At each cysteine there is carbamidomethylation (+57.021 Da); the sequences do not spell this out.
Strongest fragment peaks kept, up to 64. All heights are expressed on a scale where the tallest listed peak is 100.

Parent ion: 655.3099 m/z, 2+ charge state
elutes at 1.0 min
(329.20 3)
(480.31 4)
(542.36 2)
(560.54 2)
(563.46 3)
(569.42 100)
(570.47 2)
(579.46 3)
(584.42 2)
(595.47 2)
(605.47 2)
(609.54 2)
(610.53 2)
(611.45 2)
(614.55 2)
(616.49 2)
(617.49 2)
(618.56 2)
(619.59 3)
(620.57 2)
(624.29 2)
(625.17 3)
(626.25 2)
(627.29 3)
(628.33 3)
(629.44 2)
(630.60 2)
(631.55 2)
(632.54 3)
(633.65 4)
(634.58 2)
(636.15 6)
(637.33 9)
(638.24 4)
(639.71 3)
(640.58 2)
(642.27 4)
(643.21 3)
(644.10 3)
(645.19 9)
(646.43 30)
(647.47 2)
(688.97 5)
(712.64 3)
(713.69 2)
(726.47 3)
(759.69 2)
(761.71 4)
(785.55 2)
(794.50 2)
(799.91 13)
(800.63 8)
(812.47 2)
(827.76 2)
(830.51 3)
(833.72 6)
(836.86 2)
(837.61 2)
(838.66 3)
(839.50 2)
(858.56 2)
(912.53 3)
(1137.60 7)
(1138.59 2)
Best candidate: ATPQWFVSMDK
Confidence: very strong, 99%
Modified residues: none; Chemical formula: C60H88N14O17S; Calculated mass: 1308.6173 Da; Mass error: -9.2 ppm; Share of listed intensity explained: 48%; Observed mass: 1308.605 Da; Residues the ladder does not order: A1-T2, P3-Q4, S8-K11
Ions assigned:
480.31  y4
569.42  y9^2
579.46  y5
646.43  prec-H2O^2
726.47  y6
830.51  b7
912.53  y7
1137.60  y9
1138.59  y9 13C

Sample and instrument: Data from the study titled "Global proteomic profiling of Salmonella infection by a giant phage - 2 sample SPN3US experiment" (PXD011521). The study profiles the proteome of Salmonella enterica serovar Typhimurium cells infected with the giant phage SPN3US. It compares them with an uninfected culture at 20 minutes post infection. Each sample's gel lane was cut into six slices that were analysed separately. Peptides were produced with trypsin as the protease. Data were collected on LTQ Orbitrap Velos. Low-resolution MS/MS; allow 0.5 m/z on fragment masses.